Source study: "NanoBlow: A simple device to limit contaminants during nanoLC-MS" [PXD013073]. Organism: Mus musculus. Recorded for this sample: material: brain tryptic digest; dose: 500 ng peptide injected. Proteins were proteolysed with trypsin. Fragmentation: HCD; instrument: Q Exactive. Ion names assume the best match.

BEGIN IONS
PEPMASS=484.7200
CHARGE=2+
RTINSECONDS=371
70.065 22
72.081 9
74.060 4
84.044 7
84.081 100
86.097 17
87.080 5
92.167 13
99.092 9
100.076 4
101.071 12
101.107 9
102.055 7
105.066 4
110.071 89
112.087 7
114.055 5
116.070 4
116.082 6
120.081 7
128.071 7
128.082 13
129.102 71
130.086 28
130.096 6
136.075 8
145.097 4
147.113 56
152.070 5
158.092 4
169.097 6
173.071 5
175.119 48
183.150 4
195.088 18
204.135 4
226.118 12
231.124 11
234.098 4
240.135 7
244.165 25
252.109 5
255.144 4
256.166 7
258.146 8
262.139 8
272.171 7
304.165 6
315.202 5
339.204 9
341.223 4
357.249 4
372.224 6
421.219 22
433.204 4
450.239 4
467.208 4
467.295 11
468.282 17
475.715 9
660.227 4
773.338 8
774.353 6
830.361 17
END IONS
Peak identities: immonium P at 70.07, immonium E-H2O at 84.04, immonium E at 102.06, immonium H at 110.07, immonium R-NH3 at 112.09, y1-NH3 at 158.09, y1 at 175.12, b2 at 195.09, internal GPA at 226.12, b3-H2O at 234.10, b3 at 252.11, y2 at 304.17, y3 at 433.20, y7 at 773.34, y8 at 830.36
Assignment: HGGPADEER via the M+1 peak (confidence 75%); alternatively HGGFEHER (confidence 15%)
Different peptides fit this precursor.
Measured neutral mass: 967.425 Da (M+1 peak)